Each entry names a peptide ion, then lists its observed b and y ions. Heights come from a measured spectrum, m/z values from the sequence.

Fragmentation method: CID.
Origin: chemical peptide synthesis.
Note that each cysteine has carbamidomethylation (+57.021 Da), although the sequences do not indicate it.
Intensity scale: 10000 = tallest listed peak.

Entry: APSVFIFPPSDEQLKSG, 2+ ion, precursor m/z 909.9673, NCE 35
355.198 100 b4+
502.266 200 b5+
615.350 1100 b6+
661.352 300 y6+
762.419 3101 b7+
776.378 200 y7+
859.471 400 b8+
863.411 1100 y8+
872.451 1801 b16++
874.449 800 y16++
960.463 600 y9+
1043.556 300 b10+
1057.516 10000 y10+
1204.584 3201 y11+
1317.668 700 y12+
1415.684 200 b13+
1464.737 700 y13+
1528.768 600 b14+

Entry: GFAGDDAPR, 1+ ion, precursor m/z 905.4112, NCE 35
272.172 700 y2+
343.209 10000 y3+
448.183 200 b5+
458.236 7300 y4+
573.263 300 y5+
630.284 500 y6+
634.247 800 b7+
701.321 1200 y7+
731.299 100 b8+
848.390 100 y8+

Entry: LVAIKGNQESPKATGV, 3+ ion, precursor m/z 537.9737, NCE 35
213.160 1196 b2+
284.197 217 b3+
397.281 109 b4+
477.274 544 b9++
520.790 544 b10++
572.340 761 y6+
608.320 435 y12++
659.372 652 y7+
664.862 544 y13++
668.883 870 b13++
700.381 10000 y14++
719.407 761 b14++
747.917 1305 b15++
749.915 544 y15++
788.415 217 y8+

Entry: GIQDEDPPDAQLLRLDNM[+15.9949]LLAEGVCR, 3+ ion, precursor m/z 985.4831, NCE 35
414.198 100 b4+
491.239 300 y4+
543.241 300 b5+
620.282 300 y5+
658.268 800 b6+
691.319 600 y6+
781.893 400 y13++
804.403 200 y7+
831.428 200 b15++
838.435 200 y14++
888.942 200 b16++
894.977 200 y15++
917.487 200 y8+
959.006 300 y16++
967.400 300 b9+
994.524 300 y17++
1100.564 600 y19++
1132.565 500 b20++
1149.091 10000 y20++
1166.496 100 b11+
1168.084 100 b21++
1178.566 300 y10+
1206.604 2800 y21++
1232.605 300 b22++
1271.125 500 y22++
1293.593 100 y11+
1310.650 200 b24++
1328.639 1700 y23++
1390.665 100 b25++
1392.664 200 b13+